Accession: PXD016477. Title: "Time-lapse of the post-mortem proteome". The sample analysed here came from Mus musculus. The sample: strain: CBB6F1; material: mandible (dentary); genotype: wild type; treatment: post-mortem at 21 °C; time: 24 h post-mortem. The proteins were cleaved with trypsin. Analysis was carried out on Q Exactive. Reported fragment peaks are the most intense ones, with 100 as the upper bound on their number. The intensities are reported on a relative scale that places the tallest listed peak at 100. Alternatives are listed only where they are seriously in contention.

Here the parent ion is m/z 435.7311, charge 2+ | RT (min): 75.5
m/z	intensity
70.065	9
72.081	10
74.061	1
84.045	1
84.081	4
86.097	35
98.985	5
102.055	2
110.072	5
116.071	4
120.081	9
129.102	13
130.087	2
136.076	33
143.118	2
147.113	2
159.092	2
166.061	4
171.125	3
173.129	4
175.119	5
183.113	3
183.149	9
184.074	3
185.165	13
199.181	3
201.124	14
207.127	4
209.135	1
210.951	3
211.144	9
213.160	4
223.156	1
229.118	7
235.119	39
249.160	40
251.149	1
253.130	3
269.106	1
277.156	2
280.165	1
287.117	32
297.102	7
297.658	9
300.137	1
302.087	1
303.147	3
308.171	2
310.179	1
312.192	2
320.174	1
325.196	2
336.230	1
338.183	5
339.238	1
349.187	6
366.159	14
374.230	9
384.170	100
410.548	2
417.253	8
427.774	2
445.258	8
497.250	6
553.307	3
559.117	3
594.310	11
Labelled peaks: 70.065 is Imm-P, 86.097 is Imm-L/I, 110.072 is Imm-H, 136.076 is Imm-Y, 183.149 is internal PL-CO, 211.144 is internal PL, 235.119 is internal PH, 249.160 is a2, 269.106 is y2-H2O, 277.156 is b2, 287.117 is y2, 297.658 is y5²⁺, 366.159 is y3-H2O, 384.170 is y3, 445.258 is internal PLPH, 497.250 is y4, 594.310 is y5
Ranking:
1) IYPLPHM | more likely than not, 80%
Observed mass: 869.448 Da